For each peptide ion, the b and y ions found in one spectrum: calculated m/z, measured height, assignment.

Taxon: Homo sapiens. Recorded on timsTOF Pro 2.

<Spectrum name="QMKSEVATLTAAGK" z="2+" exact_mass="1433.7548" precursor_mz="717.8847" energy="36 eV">
<mass>204.134 275.171 346.208 447.256 560.340 604.276 661.388 703.344 732.425 774.381 831.493 875.429 960.536 988.513 1047.568 1160.598 1175.663 1231.635 1288.657</mass>
<height>721 270 126 396 396 90 351 180 1000 243 396 189 198 216 333 342 406 90 99</height>
<assignment>"y2" "y3" "y4" "y5" "y6" "b5" "y7" "b6" "y8" "b7" "y9" "b8" "y10" "b9" "y11" "b11" "y12" "b12" "b13"</assignment>
</Spectrum>

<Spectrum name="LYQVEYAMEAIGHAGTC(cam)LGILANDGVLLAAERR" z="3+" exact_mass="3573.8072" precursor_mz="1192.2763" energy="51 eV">
<mass>405.213 492.801 633.324 642.855 796.388 867.425 984.595 998.465 1000.041 1104.089 1132.600 1189.142 1224.661 1289.182 1354.702 1390.221 1471.752 1536.274 1649.837</mass>
<height>459 180 180 164 590 394 590 394 475 1000 574 410 771 771 688 361 164 361 475</height>
<assignment>"b3" "y9++" "b5" "y12++" "b6" "b7" "y9" "b8" "y19++" "y21++" "y22++" "y23++" "y24++" "y25++" "y26++" "y27++" "y28++" "y29++" "y31++"</assignment>
</Spectrum>

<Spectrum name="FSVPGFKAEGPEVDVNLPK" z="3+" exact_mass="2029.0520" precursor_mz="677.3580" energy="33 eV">
<mass>235.108 244.166 357.250 471.293 505.779 534.290 570.361 685.388 698.378 763.414 771.912 784.456 800.422 848.949 913.499 1067.573 1196.616 1267.653</mass>
<height>484 221 790 274 411 989 305 105 705 484 263 253 547 1000 242 421 105 263</height>
<assignment>"b2" "y2" "y3" "y4" "y9++" "y10++" "y5" "y6" "y13++" "b7" "y14++" "y7" "y15++" "y16++" "y8" "y10" "y11" "y12"</assignment>
</Spectrum>

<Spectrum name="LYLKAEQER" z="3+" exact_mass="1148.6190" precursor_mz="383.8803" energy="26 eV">
<mass>175.119 295.189 380.701 432.220 518.775 561.263 589.371 632.300 760.395 873.479</mass>
<height>71 448 312 403 344 377 65 1000 630 65</height>
<assignment>"y1" "b5++" "y6++" "y3" "y8++" "y4" "b5" "y5" "y6" "y7"</assignment>
</Spectrum>

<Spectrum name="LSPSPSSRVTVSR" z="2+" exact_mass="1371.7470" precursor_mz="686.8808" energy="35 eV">
<mass>361.219 911.495 1075.585 1111.611 1198.643 1259.670</mass>
<height>556 407 426 1000 481 741</height>
<assignment>"y3" "b9" "y10" "b11" "b12" "y12"</assignment>
</Spectrum>

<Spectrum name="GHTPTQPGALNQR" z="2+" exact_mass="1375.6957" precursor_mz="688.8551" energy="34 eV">
<mass>296.135 417.220 530.305 601.342 622.294 658.363 755.416 883.474 984.522 1074.533 1081.575 1182.623</mass>
<height>857 428 714 839 1000 428 375 625 447 250 804 768</height>
<assignment>"b3" "y3" "y4" "y5" "b6" "y6" "y7" "y8" "y9" "b11" "y10" "y11"</assignment>
</Spectrum>

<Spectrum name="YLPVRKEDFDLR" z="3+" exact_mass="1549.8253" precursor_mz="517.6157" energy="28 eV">
<mass>288.203 379.240 539.786 550.298 589.320 632.322 637.846 665.325 688.864 886.515</mass>
<height>721 918 116 453 640 942 1000 337 512 419</height>
<assignment>"y2" "b6++" "y8++" "y4" "y9++" "b10++" "y10++" "y5" "b11++" "b7"</assignment>
</Spectrum>

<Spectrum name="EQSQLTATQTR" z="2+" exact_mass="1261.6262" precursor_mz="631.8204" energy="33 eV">
<mass>404.225 505.273 576.310 586.283 677.358 790.442 918.500 987.474 1005.532</mass>
<height>463 833 796 926 889 1000 444 185 185</height>
<assignment>"y3" "y4" "y5" "b5" "y6" "y7" "y8" "b9" "y9"</assignment>
</Spectrum>